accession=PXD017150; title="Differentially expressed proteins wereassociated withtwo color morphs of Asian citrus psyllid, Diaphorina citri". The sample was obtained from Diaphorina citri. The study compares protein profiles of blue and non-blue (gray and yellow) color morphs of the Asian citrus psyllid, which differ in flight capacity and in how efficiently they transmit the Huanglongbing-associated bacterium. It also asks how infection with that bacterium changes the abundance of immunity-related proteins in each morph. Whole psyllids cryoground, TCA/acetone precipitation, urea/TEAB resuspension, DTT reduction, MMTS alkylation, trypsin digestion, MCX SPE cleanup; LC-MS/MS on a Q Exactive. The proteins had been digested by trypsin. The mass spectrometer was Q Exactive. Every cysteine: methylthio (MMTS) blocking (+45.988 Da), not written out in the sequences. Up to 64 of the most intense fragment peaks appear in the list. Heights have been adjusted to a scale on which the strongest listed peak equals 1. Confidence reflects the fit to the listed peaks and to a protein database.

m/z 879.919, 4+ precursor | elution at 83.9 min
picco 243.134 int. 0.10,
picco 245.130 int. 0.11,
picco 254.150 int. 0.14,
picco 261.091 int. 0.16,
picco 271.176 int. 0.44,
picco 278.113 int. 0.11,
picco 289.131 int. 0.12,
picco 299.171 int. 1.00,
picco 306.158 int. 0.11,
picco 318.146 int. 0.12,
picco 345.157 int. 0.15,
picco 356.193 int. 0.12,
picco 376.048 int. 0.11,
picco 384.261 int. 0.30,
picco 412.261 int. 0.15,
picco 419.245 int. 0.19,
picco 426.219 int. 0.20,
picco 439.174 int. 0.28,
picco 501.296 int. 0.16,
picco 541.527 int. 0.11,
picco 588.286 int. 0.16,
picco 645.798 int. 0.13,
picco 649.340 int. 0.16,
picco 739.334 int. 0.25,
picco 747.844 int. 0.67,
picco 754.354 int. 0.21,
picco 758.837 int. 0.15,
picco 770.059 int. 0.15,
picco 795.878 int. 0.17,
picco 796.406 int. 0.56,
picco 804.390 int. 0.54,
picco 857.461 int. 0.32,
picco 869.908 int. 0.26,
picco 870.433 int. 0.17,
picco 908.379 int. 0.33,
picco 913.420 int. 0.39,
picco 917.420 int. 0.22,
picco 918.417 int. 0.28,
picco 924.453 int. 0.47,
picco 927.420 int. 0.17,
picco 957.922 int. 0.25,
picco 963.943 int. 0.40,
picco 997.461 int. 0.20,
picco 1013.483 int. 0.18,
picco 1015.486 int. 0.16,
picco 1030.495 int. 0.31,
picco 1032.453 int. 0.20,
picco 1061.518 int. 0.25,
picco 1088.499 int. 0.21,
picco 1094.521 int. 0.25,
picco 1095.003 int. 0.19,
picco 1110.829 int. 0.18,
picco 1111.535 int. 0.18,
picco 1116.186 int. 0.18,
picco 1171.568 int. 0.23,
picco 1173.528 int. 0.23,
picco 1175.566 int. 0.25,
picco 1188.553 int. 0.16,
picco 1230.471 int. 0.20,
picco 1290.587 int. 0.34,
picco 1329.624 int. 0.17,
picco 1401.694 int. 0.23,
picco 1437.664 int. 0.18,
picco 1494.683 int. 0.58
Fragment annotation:
306.158,y2
419.245,y3
649.340,y5
796.406,y6
924.453,y7
1061.518,y8
1175.566,y9
588.286,y9^2
1290.587,y10
645.798,y10^2
1437.664,y11
1494.683,y12
747.844,y12^2
804.390,y13^2
869.908,y14^2
913.420,y15^2
963.943,y16^2
1094.521,y18^2
1173.528,y20^2
997.461,y25^3
1116.186,y29^3
299.171,b4
412.261,b5
1171.568,b11
1329.624,b13
795.878,b15^2
289.131,y2-17
739.334,y12-17^2
271.176,a4
384.261,a5
243.134,internal EL
245.130,internal ML
345.157,internal WSA
Match: GIGAIDTNKDWSANFTSMLGFDNHQFTELMR
Reliability: 99%
Mods: none | Calculated monoisotopic mass: 3515.6238 Da | Share of listed intensity explained: 62% | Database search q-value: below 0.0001 | Precursor neutral mass: 3515.647 Da